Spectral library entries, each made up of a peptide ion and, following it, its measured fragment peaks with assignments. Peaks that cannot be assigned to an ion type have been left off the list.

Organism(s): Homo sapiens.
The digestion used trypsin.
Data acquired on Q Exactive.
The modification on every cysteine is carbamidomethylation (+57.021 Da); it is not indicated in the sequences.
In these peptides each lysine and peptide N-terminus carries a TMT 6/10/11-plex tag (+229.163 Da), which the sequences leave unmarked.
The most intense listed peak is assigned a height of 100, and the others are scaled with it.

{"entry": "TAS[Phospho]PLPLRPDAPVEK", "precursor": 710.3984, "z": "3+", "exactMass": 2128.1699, "m_z": [183.149,211.144,230.170,303.223,331.217,374.259,376.275,402.255,471.276,505.318,579.325,604.385,630.367,675.900,677.737,681.411,701.438,772.475,780.967,984.554], "ab": [16,10,100,11,23,8,35,16,69,22,8,8,27,14,27,20,32,42,23,29], "assignment": ["int PL-CO","int PL","cleaved tag","a1","b1","a2","y1","b2","b3-H3PO4","y2","int PLRPD","y3","b10-H3PO4++","y10++","prec-H3PO4+++","b5-H3PO4","y4","y5","y12++","y7"]}
Match probability: 0.99

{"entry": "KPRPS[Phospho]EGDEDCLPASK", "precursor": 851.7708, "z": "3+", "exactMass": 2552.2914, "m_z": [230.170,316.201,376.275,420.794,463.307,503.831,534.344,559.432,568.351,587.427,631.396,654.375,744.481,776.409,819.109,856.425,904.514,934.950], "ab": [65,6,20,10,30,14,14,11,10,29,100,43,10,35,28,9,12,7], "assignment": ["cleaved tag","y4++","y1","b3++","y2","b5-H3PO4++","y3","a1","b6-H3PO4++","b1","y4","b8-H3PO4++","y5","b10-H3PO4++","prec-H3PO4+++","b11-H3PO4++","y6","y15-H3PO4++"]}
Match probability: 0.99

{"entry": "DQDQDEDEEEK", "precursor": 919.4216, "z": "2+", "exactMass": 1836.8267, "m_z": [230.169,345.196,376.275,445.259,473.255,505.317,588.281,634.362,716.341,763.403,831.365,878.427,960.418,1007.471,1075.432,1122.500,1250.556,1462.561], "ab": [100,40,33,9,12,18,43,9,7,17,26,6,5,10,22,5,9,5], "assignment": ["cleaved tag","b1","y1","a2","b2","y2","b3","y3","b4","y4","b5","y5","b6","y6","b7","y7","y8","b10"]}
Match probability: 0.99